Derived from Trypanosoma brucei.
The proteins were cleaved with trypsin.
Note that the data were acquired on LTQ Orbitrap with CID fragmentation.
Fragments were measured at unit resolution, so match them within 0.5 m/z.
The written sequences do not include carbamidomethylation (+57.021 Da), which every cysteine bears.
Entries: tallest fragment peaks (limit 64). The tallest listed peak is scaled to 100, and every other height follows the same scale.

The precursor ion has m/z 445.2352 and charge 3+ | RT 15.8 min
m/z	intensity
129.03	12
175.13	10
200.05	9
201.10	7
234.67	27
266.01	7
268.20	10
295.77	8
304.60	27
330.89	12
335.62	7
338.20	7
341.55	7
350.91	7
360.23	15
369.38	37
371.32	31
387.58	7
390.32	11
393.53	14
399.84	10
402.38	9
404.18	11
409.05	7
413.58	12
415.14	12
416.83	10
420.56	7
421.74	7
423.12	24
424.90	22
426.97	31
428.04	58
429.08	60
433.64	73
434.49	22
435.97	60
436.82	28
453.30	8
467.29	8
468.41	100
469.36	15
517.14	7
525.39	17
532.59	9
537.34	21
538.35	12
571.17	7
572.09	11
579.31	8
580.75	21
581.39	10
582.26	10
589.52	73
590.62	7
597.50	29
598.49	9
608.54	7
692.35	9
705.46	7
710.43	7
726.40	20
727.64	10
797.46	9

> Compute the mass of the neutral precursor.
The m/z less the proton mass (1.00728), all multiplied by 3, is 1332.684 Da.

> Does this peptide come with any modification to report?
The answer is no.

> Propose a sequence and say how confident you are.
GVKDHAEEPPVR
Confidence: 99%

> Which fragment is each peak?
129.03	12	unknown
175.13	10	y1
200.05	9	unknown
201.10	7	unknown
234.67	27	y4++
266.01	7	unknown
268.20	10	b3-NH3
295.77	8	b6-H2O++
304.60	27	unknown
330.89	12	unknown
335.62	7	unknown
338.20	7	unknown
341.55	7	unknown
350.91	7	unknown
360.23	15	b7-H2O++
369.38	37	b7++
371.32	31	y3
387.58	7	unknown
390.32	11	unknown
393.53	14	unknown
399.84	10	unknown
402.38	9	unknown
404.18	11	unknown
409.05	7	unknown
413.58	12	unknown
415.14	12	unknown
416.83	10	unknown
420.56	7	unknown
421.74	7	unknown
423.12	24	unknown
424.90	22	b8-H2O++
426.97	31	unknown
428.04	58	unknown
429.08	60	unknown
433.64	73	b8++
434.49	22	unknown
435.97	60	unknown
436.82	28	unknown
453.30	8	unknown
467.29	8	unknown
468.41	100	y4
469.36	15	y4 M+1
517.14	7	unknown
525.39	17	y9++
532.59	9	unknown
537.34	21	b5
538.35	12	unknown
571.17	7	unknown
572.09	11	unknown
579.31	8	unknown
580.75	21	unknown
581.39	10	unknown
582.26	10	unknown
589.52	73	y10++
590.62	7	unknown
597.50	29	y5
598.49	9	y5 M+1
608.54	7	unknown
692.35	9	unknown
705.46	7	unknown
710.43	7	unknown
726.40	20	y6
727.64	10	unknown
797.46	9	y7

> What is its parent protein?
RRM domain-containing protein (Tb10.61.3120, Q388L9), residues 126 to 137.

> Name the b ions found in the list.
b5, b7 and b8.